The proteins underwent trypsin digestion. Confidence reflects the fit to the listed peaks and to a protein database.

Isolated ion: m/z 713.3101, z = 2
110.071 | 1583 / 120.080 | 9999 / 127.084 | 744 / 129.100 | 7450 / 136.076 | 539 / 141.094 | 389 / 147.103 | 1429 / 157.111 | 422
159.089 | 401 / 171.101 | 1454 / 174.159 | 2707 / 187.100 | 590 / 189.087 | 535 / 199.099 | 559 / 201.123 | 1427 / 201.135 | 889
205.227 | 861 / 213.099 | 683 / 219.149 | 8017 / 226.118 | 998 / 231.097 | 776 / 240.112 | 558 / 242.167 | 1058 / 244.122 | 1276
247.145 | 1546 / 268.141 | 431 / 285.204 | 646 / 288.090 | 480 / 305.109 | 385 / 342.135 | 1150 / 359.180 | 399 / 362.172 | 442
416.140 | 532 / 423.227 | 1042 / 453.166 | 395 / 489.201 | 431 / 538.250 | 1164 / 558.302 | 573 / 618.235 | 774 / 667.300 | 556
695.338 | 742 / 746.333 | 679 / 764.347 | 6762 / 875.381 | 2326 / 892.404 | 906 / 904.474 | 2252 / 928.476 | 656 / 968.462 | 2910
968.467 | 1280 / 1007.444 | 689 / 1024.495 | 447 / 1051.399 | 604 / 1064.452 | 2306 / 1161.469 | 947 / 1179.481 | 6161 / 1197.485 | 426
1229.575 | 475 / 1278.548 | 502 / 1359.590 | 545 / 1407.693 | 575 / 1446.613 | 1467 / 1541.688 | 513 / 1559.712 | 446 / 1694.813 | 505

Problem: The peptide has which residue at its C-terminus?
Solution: Lysine, written K.

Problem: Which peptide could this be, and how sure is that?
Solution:
#1 FVDGDQPEDFEK - 99%

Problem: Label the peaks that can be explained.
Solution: y3 423.227; y4 538.250; y5 667.300; y6 764.347; y7 892.404; y9 1064.452; y10 1179.481; y11 1278.548; b2 247.145; b3 362.172; y6-H2O 746.333; y7-NH3 875.381; y10-H2O 1161.469; a2 219.149; int. QP 226.118; int. DGDQ 416.140; int. PEDF 489.201; F immonium 120.080

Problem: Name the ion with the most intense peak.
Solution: It is F immonium at m/z 120.080: the immonium ion of phenylalanine.

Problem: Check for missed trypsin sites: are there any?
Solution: None were missed.

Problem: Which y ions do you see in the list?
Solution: y3, y4, y5, y6, y7, y9, y10 and y11.

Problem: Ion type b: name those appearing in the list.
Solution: b2 and b3.